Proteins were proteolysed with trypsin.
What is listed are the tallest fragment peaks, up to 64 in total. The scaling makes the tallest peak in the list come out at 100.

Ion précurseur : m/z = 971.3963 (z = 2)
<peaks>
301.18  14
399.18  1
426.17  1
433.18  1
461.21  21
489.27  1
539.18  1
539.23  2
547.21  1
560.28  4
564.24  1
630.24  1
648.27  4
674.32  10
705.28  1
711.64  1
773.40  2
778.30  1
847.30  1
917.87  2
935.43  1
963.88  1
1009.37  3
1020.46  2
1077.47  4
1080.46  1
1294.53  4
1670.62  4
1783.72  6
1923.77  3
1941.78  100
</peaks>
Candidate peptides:
* SALDC(+57.02)TGC(+57.02)GSC(+57.02)VNVC(+57.02)PGK: 99%
PTMs: carbamidomethylation on C5, carbamidomethylation on C8, carbamidomethylation on C11 and carbamidomethylation on C15; Molecular formula: C74H124N24O29S4; Monoisotopic mass: 1940.7849 Da; Precursor mass error: -3.5 ppm; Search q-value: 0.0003; Measured neutral mass: 1940.778 Da; Residues the ladder does not order: S1-A2, P16-K18
Peak assignments: [(1941.78, "precursor"), (461.21, "y4"), (301.18, "y3"), (674.32, "y6"), (1783.72, "y16"), (648.27, "b6"), (560.28, "y5"), (1077.47, "y10"), (1670.62, "y15"), (1294.53, "y12"), (1009.37, "b10"), (773.40, "y7"), (1020.46, "y9"), (547.21, "b5"), (778.30, "y14++"), (705.28, "b7"), (847.30, "b8-H2O"), (630.24, "b6-H2O")]